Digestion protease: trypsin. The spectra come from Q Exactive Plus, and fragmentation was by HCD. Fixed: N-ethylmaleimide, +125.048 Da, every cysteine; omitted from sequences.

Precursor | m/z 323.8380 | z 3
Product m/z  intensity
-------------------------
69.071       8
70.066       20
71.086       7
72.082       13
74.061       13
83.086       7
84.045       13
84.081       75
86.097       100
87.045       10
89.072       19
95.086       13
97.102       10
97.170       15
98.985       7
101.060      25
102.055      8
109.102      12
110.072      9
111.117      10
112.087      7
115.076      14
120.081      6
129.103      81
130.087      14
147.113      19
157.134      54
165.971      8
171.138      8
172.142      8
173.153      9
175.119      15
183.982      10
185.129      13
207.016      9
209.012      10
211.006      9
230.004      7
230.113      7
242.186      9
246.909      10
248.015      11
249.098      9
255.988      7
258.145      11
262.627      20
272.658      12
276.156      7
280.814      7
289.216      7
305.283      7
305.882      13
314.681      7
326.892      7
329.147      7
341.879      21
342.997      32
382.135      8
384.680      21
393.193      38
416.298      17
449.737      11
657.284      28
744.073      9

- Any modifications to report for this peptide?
  No, there is none to report.

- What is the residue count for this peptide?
  8 amino acid residues.

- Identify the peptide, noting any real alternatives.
  ALKDEHEK
Assignment confidence: very strong, 99%

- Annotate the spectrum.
  imm(L/I): 86.097
y1-H2O: 129.103
imm(K-NH3): 84.081
a2: 157.134
y6^2: 393.193
y5: 657.284
y6-NH3^2: 384.680
y4-H2O^2: 262.627
y1: 147.113
y1-NH3: 130.087
b2: 185.129
y1^2: 74.061
imm(E-H2O): 84.045
y7^2: 449.737
y2-H2O: 258.145
imm(H): 110.072
int. DEH: 382.135
imm(E): 102.055
y5^2: 329.147
y2: 276.156